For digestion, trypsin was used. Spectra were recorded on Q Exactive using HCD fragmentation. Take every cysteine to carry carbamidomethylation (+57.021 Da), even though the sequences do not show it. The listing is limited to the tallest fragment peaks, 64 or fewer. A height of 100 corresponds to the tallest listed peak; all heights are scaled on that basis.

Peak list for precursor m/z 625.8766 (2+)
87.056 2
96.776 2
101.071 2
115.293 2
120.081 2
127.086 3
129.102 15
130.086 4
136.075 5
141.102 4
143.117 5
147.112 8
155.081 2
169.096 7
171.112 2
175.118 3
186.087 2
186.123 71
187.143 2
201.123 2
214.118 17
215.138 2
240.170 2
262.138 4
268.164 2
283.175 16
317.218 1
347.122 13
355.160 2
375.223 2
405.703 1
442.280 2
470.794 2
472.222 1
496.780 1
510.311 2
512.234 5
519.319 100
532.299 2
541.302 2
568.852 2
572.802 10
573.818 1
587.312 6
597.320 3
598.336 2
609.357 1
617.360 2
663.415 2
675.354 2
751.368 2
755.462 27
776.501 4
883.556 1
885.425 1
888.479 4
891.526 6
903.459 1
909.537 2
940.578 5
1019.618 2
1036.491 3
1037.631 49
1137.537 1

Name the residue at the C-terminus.
Lysine (K).

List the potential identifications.
NVPGKPGLLLDK - 99%

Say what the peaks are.
y1 at 147.112, y2 at 262.138, y3 at 375.223, y7 at 755.462, y8 at 883.556, y8++ at 442.280, y9 at 940.578, y9++ at 470.794, y10 at 1037.631, y10++ at 519.319, y11++ at 568.852, b2 at 214.118, y1-H2O at 129.102, y1-NH3 at 130.086, y10-H2O at 1019.618, y10-H2O++ at 510.311, a1 at 87.056, a2 at 186.123, a3 at 283.175, prec-NH3++ at 617.360, internal-PG-CO at 127.086, internal-GL-CO at 143.117, internal-PG at 155.081, internal-GL at 171.112, internal-PGL at 268.164, internal-PGLLLD at 609.357

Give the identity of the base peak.
The peak at m/z 519.319 is y10++: the last 10 residues (PGKPGLLLDK), charge 2+.